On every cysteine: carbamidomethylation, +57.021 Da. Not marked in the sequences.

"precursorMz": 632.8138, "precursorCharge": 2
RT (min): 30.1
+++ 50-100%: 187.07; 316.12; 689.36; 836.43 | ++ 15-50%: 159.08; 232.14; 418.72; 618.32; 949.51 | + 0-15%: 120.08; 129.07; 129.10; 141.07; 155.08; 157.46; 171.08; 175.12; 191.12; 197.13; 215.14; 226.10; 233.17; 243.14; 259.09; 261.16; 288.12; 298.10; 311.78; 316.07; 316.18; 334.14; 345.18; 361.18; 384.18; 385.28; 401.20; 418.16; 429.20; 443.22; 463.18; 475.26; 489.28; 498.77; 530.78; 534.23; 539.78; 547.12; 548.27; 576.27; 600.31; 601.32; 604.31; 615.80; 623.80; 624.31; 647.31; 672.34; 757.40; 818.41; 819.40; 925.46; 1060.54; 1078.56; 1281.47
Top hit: GEEIFAEKEGR
Posterior probability: 0.99
Calculated mass: 1263.6095 Da
Share of listed intensity explained: 90%
Cleavages seen: 9 of 10
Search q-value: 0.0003
Source protein: Myosin-binding protein C, fast-type isoform X1 (MYBPC2, A0A6J0UT60)
Organism: Pogona vitticeps
Measured neutral mass: 1263.613 Da
What each peak is: F immonium 120.08; a2 159.08; y1 175.12; b2 187.07; int EI-CO 215.14; y2 232.14; int IF-CO 233.17; int EI 243.14; int EE 259.09; int IF 261.16; a3 288.12; b3-H2O 298.10; b3 316.12; y6^2+ 345.18; y3 361.18; a4 401.20; y7^2+ 418.72; b4 429.20; y8^2+ 475.26; y4 489.28; y9-H2O^2+ 530.78; y9^2+ 539.78; a5 548.27; b5 576.27; y5-H2O 600.31; y5 618.32; parent-H2O^2+ 623.80; parent-H2O^2+ iso1 624.31; y6-NH3 672.34; y6 689.36; y7-NH3 819.40; y7 836.43; y8 949.51; y9-H2O 1060.54; y9 1078.56

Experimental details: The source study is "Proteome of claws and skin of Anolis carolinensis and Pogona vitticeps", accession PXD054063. Species in the dataset: Anolis carolinensis and Pogona vitticeps. The study tests whether genes linked to claws (hair keratin homologs and epidermal differentiation complex genes EDYM1 and EDCCs) are expressed as proteins in lizard claws. Claws or claw-bearing toes and skin of the green anole and bearded dragon were compared by shotgun proteomics. Conditions of this sample: material: back skin. Cleaved with trypsin. The instrument was Orbitrap Exploris 480, and the fragmentation method was HCD.